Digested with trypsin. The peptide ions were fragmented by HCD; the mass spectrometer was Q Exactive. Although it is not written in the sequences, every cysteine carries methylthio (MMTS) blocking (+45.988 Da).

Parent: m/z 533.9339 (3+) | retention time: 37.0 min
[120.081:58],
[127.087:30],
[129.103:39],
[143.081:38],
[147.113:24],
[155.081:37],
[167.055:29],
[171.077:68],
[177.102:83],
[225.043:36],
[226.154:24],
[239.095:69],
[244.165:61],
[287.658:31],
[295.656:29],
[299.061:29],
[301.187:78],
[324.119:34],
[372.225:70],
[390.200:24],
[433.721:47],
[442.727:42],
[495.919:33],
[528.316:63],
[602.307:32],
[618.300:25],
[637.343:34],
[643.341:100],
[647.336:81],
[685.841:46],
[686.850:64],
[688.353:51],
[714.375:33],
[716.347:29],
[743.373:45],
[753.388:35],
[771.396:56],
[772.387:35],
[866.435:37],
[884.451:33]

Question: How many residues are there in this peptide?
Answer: Number of residues: 18.

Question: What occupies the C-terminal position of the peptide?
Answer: Lysine (K)

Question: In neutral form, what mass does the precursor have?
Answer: 1598.780 Da, found by subtracting 1.00728 from the m/z and multiplying the difference by 3.

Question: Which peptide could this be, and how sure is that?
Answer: {"GGPGSRGFP(+15.99)GADGVAGPK": "very likely, 90%"}

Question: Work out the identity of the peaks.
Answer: y1 147.113; y2 244.165; y3 301.187; y4 372.225; y6 528.316; y7 643.341; y8 714.375; y9 771.396; y10 884.451; y10^2 442.727; y16^2 743.373; y16^3 495.919; b8 716.347; y1-H2O 129.103; y2-H2O 226.154; y9-H2O 753.388; y10-H2O 866.435; y10-H2O^2 433.721; y15-H2O^2 685.841; a8 688.353; int(GP-CO) 127.087; int(P(+15.99)G-CO) 143.081; int(GP) 155.081; int(P(+15.99)G) 171.077; int(PGSRGF) 602.307; Imm-F 120.081